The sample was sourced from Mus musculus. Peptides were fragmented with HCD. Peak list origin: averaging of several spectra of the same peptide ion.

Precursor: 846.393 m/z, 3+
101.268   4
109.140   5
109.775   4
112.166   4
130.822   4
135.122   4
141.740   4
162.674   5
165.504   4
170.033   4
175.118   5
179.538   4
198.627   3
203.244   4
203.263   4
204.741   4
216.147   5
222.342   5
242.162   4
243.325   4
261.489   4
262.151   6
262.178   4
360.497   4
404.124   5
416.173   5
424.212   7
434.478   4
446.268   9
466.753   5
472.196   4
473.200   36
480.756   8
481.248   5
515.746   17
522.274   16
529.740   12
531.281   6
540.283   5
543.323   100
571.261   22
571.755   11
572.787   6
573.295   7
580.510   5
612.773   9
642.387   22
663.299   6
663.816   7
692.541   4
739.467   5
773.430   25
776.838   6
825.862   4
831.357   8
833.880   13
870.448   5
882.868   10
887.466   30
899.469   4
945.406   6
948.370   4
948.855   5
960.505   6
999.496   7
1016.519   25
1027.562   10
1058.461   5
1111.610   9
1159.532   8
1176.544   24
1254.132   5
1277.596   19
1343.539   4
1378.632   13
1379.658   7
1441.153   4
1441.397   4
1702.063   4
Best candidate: [+144.1021]-TRS[+79.9663]FDNLTTTC[+57.0215]ENMVPLASR, uncertain; [+144.1021]-T[+79.9663]RSFDNLTTTC[+57.0215]ENMVPLASR, outside chance
The fragments leave the site open.
Protein match: Phosphatidylinositol-3,5-bisphosphate 3-phosphatase MTMR3 (Mtmr3, Q8K296)
Residues: 611-630
Peak labels for the leading candidate:
175.118  y1 +R
262.151  y2 +S
446.268  y4 +LA
543.323  y5 +P
642.387  y6 +V
773.430  y7 +M
887.466  y8 +N
1016.519  y9 +E
1176.544  y10 +C[+57.0215]
1277.596  y11 +T
1378.632  y12 +T
831.357  b5
416.173  b5++
945.406  b6 +N
473.200  b6++
1058.461  b7 +L
529.740  b7++
1159.532  b8 +T
825.862  b12++
882.868  b13++ +N
948.370  b14++ +M
870.448  y8-NH3
999.496  y9-NH3
424.212  b6-H3PO4++
960.505  b7-H3PO4
480.756  b7-H3PO4++
531.281  b8-H3PO4++
571.261  b8-H2O++
571.755  b8-NH3++
776.838  b12-H3PO4++
833.880  b13-H3PO4++
404.124  internal C[+57.0215]EN
948.855  b14++ iso1
1379.658  y12 iso1